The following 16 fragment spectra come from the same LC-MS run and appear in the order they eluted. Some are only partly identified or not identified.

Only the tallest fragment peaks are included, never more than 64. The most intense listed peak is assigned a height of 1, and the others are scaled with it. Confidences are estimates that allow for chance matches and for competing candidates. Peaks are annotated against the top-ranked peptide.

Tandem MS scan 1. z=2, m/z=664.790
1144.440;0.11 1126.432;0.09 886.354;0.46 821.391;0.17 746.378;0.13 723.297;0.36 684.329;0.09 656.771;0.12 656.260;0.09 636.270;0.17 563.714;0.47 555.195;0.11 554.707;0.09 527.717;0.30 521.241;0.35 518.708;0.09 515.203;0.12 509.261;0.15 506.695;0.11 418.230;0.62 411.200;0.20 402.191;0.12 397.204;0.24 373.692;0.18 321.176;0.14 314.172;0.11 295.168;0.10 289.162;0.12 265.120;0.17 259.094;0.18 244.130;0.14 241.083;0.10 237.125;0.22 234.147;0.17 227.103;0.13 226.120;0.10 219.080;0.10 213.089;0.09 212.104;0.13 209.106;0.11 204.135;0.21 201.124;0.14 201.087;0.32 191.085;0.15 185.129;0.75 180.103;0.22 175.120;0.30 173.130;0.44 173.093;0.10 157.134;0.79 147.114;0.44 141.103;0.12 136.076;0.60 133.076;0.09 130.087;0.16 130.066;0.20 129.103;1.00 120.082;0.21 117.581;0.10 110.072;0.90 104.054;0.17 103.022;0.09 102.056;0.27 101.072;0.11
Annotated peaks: 102.056: E immonium, 129.103: y(1)-H2O, 130.087: y(1)-NH3, 136.076: Y immonium, 147.114: y(1), 157.134: a(2), 185.129: b(2), 234.147: y(2), 314.172: b(3), 321.176: y(3), 418.230: y(4), 521.241: y(5), 563.714: y(10)-H2O++, 636.270: y(6), 723.297: y(7), 886.354: y(8), 1126.432: y(10)-H2O, 1144.440: y(10)
Putative IDs:
1. LAEEYSDCPSSK | 0.99
Taxon: Kuenenia stuttgartiensis

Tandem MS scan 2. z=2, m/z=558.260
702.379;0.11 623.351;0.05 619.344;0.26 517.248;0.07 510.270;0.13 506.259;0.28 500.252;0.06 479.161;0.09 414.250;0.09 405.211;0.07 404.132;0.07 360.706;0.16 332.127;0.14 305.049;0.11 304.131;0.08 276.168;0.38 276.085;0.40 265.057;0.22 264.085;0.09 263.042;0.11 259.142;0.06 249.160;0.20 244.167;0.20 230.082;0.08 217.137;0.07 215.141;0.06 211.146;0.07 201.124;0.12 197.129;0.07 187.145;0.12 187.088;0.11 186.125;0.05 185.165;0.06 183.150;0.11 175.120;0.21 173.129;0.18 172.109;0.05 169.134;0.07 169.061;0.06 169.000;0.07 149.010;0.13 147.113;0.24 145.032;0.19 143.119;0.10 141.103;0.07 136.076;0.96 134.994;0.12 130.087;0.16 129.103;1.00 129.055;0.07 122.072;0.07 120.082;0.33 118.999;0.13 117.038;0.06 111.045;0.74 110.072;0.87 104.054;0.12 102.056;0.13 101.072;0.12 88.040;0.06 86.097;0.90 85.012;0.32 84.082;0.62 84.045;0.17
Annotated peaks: 84.045: E-H2O immonium, 86.097: L/I immonium, 102.056: a(1), 104.054: M immonium, 136.076: Y immonium, 169.061: b(2)-H2O, 172.109: y(1)-NH3, 259.142: y(2)-NH3, 276.168: y(2), 332.127: b(3)-H2O, 405.211: y(3), 479.161: b(4)-H2O, 506.259: y(4), 619.344: y(5), 702.379: y(6)-CH4SO
Putative IDs:
1. EGYM(+15.99)ITESR(+14.02) | 0.40
2. EGYM(+15.99)ITE(+14.02)SR | 0.20
3. other | 0.40
The site of the modification is ambiguous.

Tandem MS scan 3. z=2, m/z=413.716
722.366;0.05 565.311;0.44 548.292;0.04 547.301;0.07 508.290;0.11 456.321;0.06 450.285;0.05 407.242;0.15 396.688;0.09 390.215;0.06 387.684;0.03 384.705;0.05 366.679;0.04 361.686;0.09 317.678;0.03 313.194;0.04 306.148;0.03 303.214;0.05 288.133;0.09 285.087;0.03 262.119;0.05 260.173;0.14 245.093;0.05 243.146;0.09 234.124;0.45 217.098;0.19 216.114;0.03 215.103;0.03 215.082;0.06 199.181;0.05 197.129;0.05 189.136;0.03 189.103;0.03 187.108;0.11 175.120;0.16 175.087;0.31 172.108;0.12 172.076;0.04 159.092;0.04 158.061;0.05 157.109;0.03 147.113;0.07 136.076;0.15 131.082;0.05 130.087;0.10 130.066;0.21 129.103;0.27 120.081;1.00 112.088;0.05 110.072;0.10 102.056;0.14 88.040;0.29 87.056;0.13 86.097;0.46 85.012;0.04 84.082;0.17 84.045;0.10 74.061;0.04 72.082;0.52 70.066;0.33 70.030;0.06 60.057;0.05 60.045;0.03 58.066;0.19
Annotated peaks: 74.061: T immonium, 87.056: a(1), 120.081: F immonium, 172.108: y(1)-NH3, 189.136: y(1), 234.124: a(2), 243.146: y(2)-NH3, 245.093: b(2)-NH3, 260.173: y(2), 262.119: b(2), 288.133: internal-FGT-H2O, 306.148: internal-FGT, 390.215: y(3)-NH3, 407.242: y(3), 508.290: y(4), 547.301: y(5)-H2O, 565.311: y(5)
Putative IDs:
1. NFGTFAR(+14.02) | 0.85
2. other | 0.15

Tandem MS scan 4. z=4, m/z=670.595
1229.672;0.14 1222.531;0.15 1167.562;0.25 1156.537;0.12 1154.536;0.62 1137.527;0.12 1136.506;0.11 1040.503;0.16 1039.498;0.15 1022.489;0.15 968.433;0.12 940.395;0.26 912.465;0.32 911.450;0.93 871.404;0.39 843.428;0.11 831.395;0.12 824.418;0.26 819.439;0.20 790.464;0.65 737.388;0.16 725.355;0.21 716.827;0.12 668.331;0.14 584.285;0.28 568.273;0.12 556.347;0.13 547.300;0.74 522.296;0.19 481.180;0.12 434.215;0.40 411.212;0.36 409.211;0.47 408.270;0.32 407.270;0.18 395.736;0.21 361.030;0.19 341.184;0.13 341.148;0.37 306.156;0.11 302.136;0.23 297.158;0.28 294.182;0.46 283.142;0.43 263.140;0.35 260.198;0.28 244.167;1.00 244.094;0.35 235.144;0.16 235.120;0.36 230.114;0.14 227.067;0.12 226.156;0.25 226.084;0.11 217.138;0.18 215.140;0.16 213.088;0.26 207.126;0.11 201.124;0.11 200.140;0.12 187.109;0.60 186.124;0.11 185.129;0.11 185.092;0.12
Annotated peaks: 226.156: y(2)-H2O, 244.167: y(2), 283.142: internal-PAN, 297.158: internal-PAQ, 341.148: internal-PDQ, 395.736: y(8)++, 434.215: internal-HPAQ, 547.300: y(16)+++, 556.347: y(6), 584.285: b(11)++, 668.331: b(13)++, 725.355: b(14)++, 790.464: y(8), 831.395: b(16)++, 871.404: b(8), 1022.489: b(10)-NH3, 1039.498: b(10), 1040.503: b(10) M+1, 1167.562: b(11), 1229.672: y(12)
Putative IDs:
1. KVYGGDNHPAQPANPDQVPHAGAIPK selected as M+1 | 0.90

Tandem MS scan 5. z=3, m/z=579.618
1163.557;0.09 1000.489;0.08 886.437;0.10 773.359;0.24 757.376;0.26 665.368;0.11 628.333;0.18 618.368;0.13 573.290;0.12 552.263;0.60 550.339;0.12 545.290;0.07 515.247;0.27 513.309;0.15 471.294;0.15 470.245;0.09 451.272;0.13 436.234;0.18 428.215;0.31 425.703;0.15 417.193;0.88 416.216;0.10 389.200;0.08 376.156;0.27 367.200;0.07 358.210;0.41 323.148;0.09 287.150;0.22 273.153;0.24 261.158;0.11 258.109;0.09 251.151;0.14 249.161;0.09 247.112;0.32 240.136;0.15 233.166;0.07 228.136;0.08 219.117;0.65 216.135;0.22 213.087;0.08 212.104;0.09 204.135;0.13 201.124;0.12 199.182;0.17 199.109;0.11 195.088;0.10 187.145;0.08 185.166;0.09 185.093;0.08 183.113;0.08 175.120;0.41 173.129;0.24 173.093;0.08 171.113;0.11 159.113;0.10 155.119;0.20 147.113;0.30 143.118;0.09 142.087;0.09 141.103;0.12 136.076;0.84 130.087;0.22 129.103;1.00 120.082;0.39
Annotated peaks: 136.076: Y immonium, 175.120: y(1), 195.088: b(2), 287.150: b(5)++, 323.148: b(3), 417.193: b(7)-NH3++, 425.703: b(7)++, 436.234: b(4), 573.290: b(5), 773.359: y(6), 886.437: y(7), 1000.489: y(8), 1163.557: y(9)
Putative IDs:
1. HGQIHYNLGNTYYR selected as M+1 | 0.99
Taxon: Kuenenia stuttgartiensis

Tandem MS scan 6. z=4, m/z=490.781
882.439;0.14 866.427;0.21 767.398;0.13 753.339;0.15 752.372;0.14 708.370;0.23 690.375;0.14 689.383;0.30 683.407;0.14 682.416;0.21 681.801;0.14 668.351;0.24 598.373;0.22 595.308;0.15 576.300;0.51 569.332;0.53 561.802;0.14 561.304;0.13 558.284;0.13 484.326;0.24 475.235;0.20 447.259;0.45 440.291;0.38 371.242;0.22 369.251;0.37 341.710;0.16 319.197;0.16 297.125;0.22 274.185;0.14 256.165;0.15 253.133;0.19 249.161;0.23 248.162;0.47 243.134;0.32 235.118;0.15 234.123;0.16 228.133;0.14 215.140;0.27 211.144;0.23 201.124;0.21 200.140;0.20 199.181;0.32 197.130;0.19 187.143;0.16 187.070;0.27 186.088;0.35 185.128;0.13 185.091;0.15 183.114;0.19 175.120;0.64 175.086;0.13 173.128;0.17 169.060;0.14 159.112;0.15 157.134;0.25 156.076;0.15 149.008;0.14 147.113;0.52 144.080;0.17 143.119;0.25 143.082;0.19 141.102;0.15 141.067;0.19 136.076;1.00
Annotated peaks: 147.113: y(1), 248.162: y(2), 319.197: y(3), 371.242: b(3), 447.259: y(5), 484.326: b(4), 558.284: y(6)-H2O, 576.300: y(6), 598.373: b(5), 683.407: b(12)-H2O++, 689.383: y(7)
Putative IDs:
1. RITINKDNTTIIEGAATK selected as M+1 | 0.98
Taxon: Kuenenia stuttgartiensis

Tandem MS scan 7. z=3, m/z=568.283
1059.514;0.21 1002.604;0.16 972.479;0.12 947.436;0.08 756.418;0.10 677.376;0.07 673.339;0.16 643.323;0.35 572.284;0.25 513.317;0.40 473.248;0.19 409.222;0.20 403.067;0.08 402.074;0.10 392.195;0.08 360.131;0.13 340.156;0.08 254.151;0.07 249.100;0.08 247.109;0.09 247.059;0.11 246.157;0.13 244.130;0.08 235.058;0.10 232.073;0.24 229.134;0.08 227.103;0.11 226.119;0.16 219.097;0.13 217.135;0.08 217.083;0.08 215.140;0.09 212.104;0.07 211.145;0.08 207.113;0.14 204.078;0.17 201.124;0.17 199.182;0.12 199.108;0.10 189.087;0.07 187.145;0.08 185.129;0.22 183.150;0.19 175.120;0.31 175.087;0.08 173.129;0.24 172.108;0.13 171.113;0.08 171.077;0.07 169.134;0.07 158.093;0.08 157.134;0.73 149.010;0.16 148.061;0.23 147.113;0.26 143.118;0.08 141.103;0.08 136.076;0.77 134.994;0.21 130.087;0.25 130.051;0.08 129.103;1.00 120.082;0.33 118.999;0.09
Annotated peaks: 136.076: Y immonium, 157.134: a(2), 172.108: y(1)-NH3, 185.129: b(2), 246.157: y(2), 392.195: y(3)-NH3, 409.222: y(3), 572.284: y(4), 643.323: y(5), 947.436: b(9), 972.479: y(8), 1059.514: y(9)
Putative IDs:
1. AIESDKSSEIAYYGR(+14.02) | 0.45
2. other | 0.55

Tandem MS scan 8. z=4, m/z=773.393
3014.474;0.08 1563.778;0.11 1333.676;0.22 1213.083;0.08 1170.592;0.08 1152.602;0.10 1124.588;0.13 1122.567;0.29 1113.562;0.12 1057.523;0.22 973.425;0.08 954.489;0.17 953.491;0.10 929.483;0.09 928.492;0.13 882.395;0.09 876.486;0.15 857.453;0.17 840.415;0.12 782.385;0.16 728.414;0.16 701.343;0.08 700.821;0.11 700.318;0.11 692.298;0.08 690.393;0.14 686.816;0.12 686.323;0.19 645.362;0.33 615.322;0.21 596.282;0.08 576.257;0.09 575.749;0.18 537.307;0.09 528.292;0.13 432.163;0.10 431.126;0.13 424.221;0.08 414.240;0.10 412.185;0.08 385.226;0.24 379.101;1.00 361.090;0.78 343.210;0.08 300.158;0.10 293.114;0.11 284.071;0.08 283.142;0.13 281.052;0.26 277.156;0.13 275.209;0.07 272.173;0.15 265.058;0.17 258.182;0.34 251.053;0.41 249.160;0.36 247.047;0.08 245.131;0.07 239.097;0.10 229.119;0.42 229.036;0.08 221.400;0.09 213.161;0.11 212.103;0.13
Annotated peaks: 229.119: b(2), 258.182: y(2)-NH3, 275.209: y(2), 300.158: b(3), 782.385: y(14)++, 840.415: y(7), 953.491: y(8), 954.489: y(26)+++, 1152.602: y(10), 1563.778: y(14)
Putative IDs:
1. VEAELSEEGRQVAKPNAEAQLSGEEYKK selected as M+1 | 0.85
2. other | 0.15
Taxon: Kuenenia stuttgartiensis

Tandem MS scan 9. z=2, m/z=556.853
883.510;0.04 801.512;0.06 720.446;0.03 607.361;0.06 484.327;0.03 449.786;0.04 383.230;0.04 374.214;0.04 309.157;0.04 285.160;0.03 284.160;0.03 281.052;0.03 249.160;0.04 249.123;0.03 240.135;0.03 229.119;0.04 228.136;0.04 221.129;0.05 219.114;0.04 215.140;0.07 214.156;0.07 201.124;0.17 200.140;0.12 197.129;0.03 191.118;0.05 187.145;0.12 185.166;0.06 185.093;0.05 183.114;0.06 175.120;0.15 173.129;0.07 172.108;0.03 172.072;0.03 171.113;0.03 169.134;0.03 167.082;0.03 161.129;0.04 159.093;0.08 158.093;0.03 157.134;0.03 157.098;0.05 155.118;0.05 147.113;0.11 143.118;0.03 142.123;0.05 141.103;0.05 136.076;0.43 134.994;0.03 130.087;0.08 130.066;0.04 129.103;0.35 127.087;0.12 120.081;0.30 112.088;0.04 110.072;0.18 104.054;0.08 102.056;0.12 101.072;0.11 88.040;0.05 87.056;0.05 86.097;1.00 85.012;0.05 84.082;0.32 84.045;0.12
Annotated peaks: no assignments
Putative IDs: unknown

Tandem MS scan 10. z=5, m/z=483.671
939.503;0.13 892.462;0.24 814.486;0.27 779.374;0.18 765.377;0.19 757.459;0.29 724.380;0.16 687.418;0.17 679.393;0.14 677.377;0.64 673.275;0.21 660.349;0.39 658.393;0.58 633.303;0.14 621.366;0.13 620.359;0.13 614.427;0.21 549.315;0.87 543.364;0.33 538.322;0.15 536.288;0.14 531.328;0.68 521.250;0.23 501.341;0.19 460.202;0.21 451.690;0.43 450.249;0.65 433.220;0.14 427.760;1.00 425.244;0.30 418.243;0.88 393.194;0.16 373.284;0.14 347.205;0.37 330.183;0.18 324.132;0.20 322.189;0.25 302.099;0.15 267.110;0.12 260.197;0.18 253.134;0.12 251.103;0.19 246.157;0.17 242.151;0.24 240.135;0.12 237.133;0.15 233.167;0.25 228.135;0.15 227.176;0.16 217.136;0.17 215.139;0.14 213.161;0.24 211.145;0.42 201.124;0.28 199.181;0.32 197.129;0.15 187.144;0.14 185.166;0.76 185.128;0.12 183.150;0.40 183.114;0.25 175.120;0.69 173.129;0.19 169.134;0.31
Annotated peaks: 175.120: y(1), 185.166: a(2), 213.161: b(2), 246.157: y(2), 324.132: internal-GEH, 330.183: y(3)-NH3, 347.205: y(3), 418.243: y(4), 531.328: y(5), 687.418: y(7), 939.503: y(9)
Putative IDs:
1. VLLGEHVDQLIKEHDGVIATAR selected as M+1 | 0.85
2. other | 0.15
Taxon: Kuenenia stuttgartiensis

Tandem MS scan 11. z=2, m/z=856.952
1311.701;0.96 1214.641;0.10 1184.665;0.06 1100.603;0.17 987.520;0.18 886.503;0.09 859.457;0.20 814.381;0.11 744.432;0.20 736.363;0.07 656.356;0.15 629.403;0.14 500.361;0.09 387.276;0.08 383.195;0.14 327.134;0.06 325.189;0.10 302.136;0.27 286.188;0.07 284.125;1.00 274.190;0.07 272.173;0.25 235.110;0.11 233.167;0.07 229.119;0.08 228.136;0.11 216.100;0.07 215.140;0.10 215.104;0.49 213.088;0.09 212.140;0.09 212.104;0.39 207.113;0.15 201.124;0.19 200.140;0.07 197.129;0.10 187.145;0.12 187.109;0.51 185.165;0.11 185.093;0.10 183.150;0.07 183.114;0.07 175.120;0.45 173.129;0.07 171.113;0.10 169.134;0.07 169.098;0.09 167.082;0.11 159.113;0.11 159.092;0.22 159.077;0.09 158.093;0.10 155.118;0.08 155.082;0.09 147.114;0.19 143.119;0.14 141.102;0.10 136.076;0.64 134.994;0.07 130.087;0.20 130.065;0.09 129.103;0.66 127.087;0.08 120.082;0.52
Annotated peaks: 158.093: y(1)-NH3, 169.134: internal-VP-CO, 175.120: y(1), 187.109: a(2), 197.129: internal-VP, 200.140: internal-NL-CO, 212.104: internal-PN, 215.104: b(2), 228.136: internal-NL, 274.190: y(2), 284.125: b(3)-H2O, 302.136: b(3), 325.189: internal-PNL, 383.195: b(4)-H2O, 387.276: y(3), 500.361: y(4), 629.403: y(5), 656.356: y(11)++, 744.432: y(6), 859.457: y(7), 987.520: y(8), 1100.603: y(9), 1214.641: y(10), 1311.701: y(11)
Putative IDs:
1. DVSVPNLQDDEILVR selected as M+1 | 0.99
Taxon: Kuenenia stuttgartiensis

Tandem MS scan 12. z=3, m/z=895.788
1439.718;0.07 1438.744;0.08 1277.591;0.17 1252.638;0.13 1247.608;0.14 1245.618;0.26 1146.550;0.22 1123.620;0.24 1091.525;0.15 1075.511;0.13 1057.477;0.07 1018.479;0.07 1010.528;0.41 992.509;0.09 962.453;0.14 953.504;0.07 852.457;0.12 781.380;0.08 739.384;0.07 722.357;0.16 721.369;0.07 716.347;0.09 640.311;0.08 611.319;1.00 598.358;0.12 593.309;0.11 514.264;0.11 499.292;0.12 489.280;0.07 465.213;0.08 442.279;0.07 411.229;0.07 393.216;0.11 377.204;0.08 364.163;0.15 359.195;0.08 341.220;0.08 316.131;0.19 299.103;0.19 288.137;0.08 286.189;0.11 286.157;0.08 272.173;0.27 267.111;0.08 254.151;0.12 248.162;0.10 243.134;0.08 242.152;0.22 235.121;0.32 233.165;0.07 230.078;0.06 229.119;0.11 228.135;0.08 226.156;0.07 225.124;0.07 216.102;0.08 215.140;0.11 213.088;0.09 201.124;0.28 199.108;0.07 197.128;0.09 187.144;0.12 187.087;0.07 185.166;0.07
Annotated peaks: 187.144: internal-TL-CO, 197.128: internal-TL-H2O, 201.124: b(2), 215.140: internal-TL, 225.124: internal-EL-H2O, 228.135: internal-IN, 230.078: internal-ND, 235.121: internal-PH, 242.152: internal-LQ, 243.134: internal-EL, 248.162: y(2), 267.111: internal-HE, 286.157: internal-VW, 288.137: internal-WE-CO, 316.131: internal-WE, 341.220: internal-GIAV, 359.195: y(3)-H2O, 364.163: internal-PHE, 377.204: y(3), 465.213: internal-PHET, 514.264: y(4), 593.309: y(5)-H2O, 611.319: y(5), 716.347: b(13)++, 721.369: y(6)-H2O, 722.357: y(6)-NH3, 739.384: y(6), 852.457: y(7), 953.504: y(8), 992.509: y(9)-H2O, 1010.528: y(9), 1075.511: b(10), 1123.620: y(10), 1146.550: b(11), 1245.618: b(12), 1252.638: y(11), 1438.744: y(12)
Putative IDs:
1. SINDSMKEGIAVWELGTLQPHETK selected as M+2 | 0.99

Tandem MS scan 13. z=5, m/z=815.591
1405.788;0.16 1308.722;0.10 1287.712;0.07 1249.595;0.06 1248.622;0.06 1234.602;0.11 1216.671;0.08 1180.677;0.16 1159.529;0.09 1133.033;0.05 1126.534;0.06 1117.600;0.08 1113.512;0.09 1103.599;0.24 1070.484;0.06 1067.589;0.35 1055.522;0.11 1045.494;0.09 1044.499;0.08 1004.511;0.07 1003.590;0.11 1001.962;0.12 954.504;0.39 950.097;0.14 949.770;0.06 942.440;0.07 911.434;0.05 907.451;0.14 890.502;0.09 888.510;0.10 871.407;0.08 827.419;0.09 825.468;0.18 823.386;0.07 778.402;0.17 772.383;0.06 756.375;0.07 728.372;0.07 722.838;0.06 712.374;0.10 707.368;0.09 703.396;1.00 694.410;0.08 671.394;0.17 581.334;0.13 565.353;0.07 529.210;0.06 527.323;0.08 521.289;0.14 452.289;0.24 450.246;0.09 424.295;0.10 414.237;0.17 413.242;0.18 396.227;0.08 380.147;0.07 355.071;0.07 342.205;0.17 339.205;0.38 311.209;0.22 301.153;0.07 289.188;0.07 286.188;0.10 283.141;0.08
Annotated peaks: 396.227: b(4)-H2O, 414.237: b(4), 450.246: y(4), 521.289: y(5), 527.323: b(5), 707.368: y(6), 778.402: y(7)
Putative IDs:
1. IDGKIPNIDAIDYTAEAHGQFGDYGDMTQRAWAFAGR selected as M+3 | 0.25
2. IDGKIPN(+0.98)IDAIDYTAEAHGQFGDYGDMTQRAWAFAGR selected as M+2 | 0.20
3. IDGKIPNIDAIDYTAEAHGQ(+0.98)FGDYGDMTQRAWAFAGR selected as M+2 | 0.05
4. IDGKIPNIDAIDYTAEAHGQFGDYGDMTQ(+0.98)RAWAFAGR selected as M+2 | 0.05
5. other | 0.45
Either deamidation, or the instrument picked a heavier isotope.

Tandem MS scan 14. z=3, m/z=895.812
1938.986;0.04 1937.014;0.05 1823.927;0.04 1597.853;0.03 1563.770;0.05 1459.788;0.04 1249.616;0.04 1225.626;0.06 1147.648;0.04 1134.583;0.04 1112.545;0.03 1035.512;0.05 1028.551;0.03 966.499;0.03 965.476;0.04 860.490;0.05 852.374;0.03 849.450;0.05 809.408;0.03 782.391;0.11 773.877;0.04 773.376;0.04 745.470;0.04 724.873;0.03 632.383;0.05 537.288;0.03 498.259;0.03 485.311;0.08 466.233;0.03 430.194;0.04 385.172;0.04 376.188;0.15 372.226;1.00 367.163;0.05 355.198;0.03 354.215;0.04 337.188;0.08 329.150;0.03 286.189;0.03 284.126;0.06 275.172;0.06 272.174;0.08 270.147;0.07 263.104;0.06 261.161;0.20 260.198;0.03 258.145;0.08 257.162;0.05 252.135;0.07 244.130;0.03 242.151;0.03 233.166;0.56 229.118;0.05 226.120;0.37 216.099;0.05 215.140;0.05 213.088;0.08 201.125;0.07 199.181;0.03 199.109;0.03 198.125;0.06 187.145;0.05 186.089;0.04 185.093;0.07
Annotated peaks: 185.093: internal-DP-CO, 187.145: internal-TL-CO, 198.125: internal-PQ-CO, 201.125: internal-TV, 213.088: internal-DP, 215.140: internal-TL, 216.099: internal-TN, 226.120: internal-PQ, 229.118: internal-VE, 233.166: a(2), 252.135: internal-PAT-H2O, 257.162: y(2)-H2O, 258.145: y(2)-NH3, 261.161: b(2), 263.104: internal-FD, 270.147: internal-PAT, 275.172: y(2), 284.126: internal-DPA, 354.215: y(3)-H2O, 355.198: y(3)-NH3, 372.226: y(3), 376.188: b(3), 385.172: internal-DPAT, 430.194: internal-TNVD, 485.311: y(4), 498.259: internal-PATVE, 632.383: y(5), 745.470: y(6), 860.490: y(7), 1459.788: y(13), 1823.927: b(17)
Putative IDs:
1. LFDPATVETLHGEVTNVDIFIPQK selected as M+2 | 0.90
Taxon: Kuenenia stuttgartiensis

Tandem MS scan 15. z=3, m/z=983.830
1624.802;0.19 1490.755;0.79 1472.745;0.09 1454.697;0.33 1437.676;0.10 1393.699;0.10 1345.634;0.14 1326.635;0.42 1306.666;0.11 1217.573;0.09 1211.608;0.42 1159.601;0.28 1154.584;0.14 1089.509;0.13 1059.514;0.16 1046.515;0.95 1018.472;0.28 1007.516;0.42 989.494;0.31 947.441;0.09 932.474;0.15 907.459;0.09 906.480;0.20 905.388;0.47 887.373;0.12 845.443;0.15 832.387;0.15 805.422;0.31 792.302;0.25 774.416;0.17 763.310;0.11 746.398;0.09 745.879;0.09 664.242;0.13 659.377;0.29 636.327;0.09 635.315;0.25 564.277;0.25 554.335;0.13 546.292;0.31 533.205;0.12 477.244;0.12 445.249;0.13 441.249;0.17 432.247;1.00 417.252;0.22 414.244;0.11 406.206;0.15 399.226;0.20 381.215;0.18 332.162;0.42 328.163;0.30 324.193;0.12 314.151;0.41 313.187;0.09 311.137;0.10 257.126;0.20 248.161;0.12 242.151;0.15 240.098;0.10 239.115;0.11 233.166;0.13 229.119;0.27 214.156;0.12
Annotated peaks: 214.156: internal-QI-CO, 229.119: internal-DL, 242.151: internal-QI, 248.161: y(2), 257.126: internal-QQ, 313.187: internal-IAQ, 314.151: internal-PSF-H2O, 328.163: internal-AQQ, 332.162: internal-PSF, 432.247: y(4), 441.249: internal-IAQQ, 445.249: internal-IPSF, 533.205: b(6), 546.292: y(5), 659.377: y(6), 664.242: b(7), 745.879: y(15)++, 792.302: b(8), 845.443: y(8), 887.373: b(9)-H2O, 905.388: b(9), 932.474: y(9), 989.494: y(10), 1018.472: b(10), 1046.515: y(11), 1089.509: b(11), 1159.601: y(12), 1217.573: b(12), 1306.666: y(13), 1345.634: b(13), 1393.699: y(14), 1472.745: y(15)-H2O, 1490.755: y(15), 1624.802: b(16)-H2O
Putative IDs:
1. AASGDMMQIIAQQIPSFIGGSADLNPSTK selected as M+1 | 0.99
Taxon: Kuenenia stuttgartiensis

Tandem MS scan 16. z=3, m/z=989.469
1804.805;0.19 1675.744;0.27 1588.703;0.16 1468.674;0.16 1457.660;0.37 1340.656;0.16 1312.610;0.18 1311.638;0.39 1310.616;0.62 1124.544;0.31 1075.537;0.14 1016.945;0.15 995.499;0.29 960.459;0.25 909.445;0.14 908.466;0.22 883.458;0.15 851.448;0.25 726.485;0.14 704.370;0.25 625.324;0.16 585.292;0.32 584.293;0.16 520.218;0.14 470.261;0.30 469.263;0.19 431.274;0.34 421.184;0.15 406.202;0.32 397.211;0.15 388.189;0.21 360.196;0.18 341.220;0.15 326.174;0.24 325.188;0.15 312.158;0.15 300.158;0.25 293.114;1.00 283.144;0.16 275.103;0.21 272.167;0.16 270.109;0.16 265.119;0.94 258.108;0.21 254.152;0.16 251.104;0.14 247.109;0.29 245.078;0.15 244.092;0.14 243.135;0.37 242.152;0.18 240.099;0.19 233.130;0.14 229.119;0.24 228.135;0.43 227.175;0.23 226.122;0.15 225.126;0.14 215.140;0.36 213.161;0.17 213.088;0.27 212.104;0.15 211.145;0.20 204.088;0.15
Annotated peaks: 265.119: a(2), 275.103: b(2)-H2O, 293.114: b(2), 300.158: internal-LAD, 388.189: b(3)-H2O, 406.202: b(3), 431.274: y(3), 704.370: y(6), 851.448: y(7), 908.466: y(8), 995.499: y(9), 1016.945: y(18)++, 1124.544: y(10), 1310.616: y(12), 1457.660: y(13), 1588.703: y(14), 1675.744: y(15), 1804.805: y(16)
Putative IDs:
1. EYIIETLADLESMFGEESGFSADQKR selected as M+1 | 0.99
Taxon: Kuenenia stuttgartiensis

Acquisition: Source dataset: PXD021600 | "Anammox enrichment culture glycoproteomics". Species in the dataset: Candidatus Kuenenia stuttgartensis and Candidatus Brocadia sapporoensis. Sample details: material: enrichment culture biomass. The peptides come from proteins digested with trypsin. MS instrument: Q Exactive | fragmentation: HCD.